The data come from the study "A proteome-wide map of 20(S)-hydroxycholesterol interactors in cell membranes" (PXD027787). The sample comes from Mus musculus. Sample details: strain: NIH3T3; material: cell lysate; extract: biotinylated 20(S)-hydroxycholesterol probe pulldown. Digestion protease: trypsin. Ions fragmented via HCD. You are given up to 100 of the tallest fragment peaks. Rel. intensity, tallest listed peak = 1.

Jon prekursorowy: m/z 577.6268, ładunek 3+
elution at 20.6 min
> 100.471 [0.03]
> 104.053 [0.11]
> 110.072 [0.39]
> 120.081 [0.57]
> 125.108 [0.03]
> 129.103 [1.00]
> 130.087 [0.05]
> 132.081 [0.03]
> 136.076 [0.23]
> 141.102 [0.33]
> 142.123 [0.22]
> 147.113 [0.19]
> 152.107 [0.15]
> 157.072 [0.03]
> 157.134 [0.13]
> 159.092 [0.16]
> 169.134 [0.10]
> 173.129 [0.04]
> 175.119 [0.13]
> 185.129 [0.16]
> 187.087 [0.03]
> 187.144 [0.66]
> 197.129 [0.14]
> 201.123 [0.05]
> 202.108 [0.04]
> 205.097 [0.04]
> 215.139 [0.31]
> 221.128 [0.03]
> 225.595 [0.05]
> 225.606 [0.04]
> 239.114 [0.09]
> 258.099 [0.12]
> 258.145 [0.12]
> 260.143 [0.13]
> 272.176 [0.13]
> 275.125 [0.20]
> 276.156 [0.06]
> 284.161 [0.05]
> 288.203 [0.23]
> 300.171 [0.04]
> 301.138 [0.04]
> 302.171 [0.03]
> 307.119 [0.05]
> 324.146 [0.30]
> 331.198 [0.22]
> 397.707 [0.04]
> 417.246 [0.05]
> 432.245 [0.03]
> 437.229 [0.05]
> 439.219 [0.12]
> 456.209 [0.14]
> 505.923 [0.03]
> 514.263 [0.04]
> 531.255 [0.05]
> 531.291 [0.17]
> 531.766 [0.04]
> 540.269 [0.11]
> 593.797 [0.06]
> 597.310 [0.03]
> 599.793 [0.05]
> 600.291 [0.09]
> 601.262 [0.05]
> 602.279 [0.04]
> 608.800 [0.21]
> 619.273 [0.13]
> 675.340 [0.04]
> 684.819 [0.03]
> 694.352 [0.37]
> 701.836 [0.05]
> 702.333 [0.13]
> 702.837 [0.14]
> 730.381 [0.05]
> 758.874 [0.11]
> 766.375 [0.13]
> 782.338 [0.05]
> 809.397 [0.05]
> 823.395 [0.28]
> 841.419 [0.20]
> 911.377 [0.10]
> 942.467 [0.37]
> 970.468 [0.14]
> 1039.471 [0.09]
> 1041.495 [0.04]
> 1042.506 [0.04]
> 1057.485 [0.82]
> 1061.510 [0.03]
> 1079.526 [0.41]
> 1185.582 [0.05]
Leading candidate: LTLSMKPDDKYYEK - 0.99
Modifications: none
Molecular formula: C78H123N17O25S
Precursor error: -0.6 ppm
Share of listed intensity explained: 39%
Bond coverage: 10 of 13
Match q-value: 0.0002
Species: Mus musculus
Neutral mass: 1729.859 Da
Order not shown by the fragments: S4-M5, P7-D9
Annotated peaks:
m/z 104.053: immonium M
m/z 129.103: y1-H2O
m/z 130.087: y1-NH3
m/z 136.076: immonium Y
m/z 147.113: y1
m/z 187.144: a2
m/z 197.129: b2-H2O
m/z 215.139: b2
m/z 258.145: y2-H2O
m/z 276.156: y2
m/z 284.161: int. TLS-H2O
m/z 302.171: int. TLS
m/z 439.219: y3
m/z 456.209: int. KPDD
m/z 602.279: y4
m/z 619.273: int. PDDKY
m/z 702.333: y11 2+
m/z 702.837: y11 2+ isotope
m/z 730.381: y5
m/z 758.874: y12 2+
m/z 782.338: int. PDDKYY
m/z 809.397: y13 2+
m/z 1039.471: y8-H2O
m/z 1057.485: y8
m/z 1185.582: y9